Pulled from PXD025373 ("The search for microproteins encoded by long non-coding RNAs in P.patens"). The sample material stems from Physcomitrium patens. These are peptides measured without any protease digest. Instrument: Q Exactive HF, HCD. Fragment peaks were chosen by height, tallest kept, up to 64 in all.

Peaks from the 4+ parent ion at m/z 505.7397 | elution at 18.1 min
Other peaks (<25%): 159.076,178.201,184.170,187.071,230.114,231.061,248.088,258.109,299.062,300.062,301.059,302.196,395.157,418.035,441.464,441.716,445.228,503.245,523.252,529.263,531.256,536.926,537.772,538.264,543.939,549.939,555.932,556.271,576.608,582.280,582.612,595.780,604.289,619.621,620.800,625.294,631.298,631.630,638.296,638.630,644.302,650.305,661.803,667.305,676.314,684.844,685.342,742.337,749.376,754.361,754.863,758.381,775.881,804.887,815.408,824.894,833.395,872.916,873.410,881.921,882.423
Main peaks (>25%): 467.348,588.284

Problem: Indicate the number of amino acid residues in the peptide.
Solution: Number of residues: 19.

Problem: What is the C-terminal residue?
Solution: It is aspartate (D).

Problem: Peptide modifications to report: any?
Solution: The answer is no.

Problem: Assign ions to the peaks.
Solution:
159.076 → int GT
187.071 → int GE
230.114 → a3
231.061 → y2-NH3
248.088 → y2
258.109 → b3
395.157 → y3
441.464 → y16^4+
441.716 → y16^4+ isotope
503.245 → y13^3+
523.252 → y4
531.256 → y9-NH3^2+
536.926 → y14^3+
555.932 → y15^3+
556.271 → int PGTGKD
588.284 → y16^3+
595.780 → y10-NH3^2+
604.289 → y10^2+
631.298 → y17^3+
631.630 → y17^3+ isotope
650.305 → y18^3+
661.803 → y11^2+
754.361 → y13^2+
754.863 → y13^2+ isotope
804.887 → y14^2+
833.395 → y15^2+
872.916 → y16-H2O^2+
873.410 → y16-NH3^2+
881.921 → y16^2+
882.423 → y16^2+ isotope

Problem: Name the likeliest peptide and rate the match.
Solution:
1) AGEPGTGKDERNLGDKFND (prob. 99%)